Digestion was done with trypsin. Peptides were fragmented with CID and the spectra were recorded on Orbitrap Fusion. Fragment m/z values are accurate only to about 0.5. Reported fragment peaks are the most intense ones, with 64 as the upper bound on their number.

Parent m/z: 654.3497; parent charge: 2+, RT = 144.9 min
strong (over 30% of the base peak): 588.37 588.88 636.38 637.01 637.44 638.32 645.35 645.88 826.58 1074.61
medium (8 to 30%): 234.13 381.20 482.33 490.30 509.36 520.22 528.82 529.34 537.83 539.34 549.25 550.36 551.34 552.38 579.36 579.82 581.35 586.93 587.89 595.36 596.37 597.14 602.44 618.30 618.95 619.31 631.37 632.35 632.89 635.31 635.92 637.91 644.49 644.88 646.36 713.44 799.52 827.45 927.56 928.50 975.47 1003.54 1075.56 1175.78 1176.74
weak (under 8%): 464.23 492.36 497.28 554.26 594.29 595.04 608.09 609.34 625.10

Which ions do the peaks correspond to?
m/z 234.13: y2
m/z 381.20: y3
m/z 482.33: y4
m/z 595.36: y5
m/z 799.52: y7
m/z 509.36: b2
m/z 713.44: b4
m/z 826.58: b5
m/z 927.56: b6
m/z 1074.61: b7
m/z 1175.78: b8
m/z 464.23: y4-H2O
m/z 492.36: b2-NH3
m/z 645.35: prec-H2O 2+
m/z 596.37: y5 iso1
m/z 827.45: b5 iso1
m/z 1075.56: b7 iso1
m/z 1176.74: b8 iso1

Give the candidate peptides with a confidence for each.
#1 [+304.2054]-GFGFITFTN (confidence 99%)

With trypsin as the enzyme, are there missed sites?
Zero.

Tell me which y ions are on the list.
y2, y3, y4, y5 and y7.

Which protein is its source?
RNA-binding protein 3 (Rbm3, Q925G0), residues 48 to 56.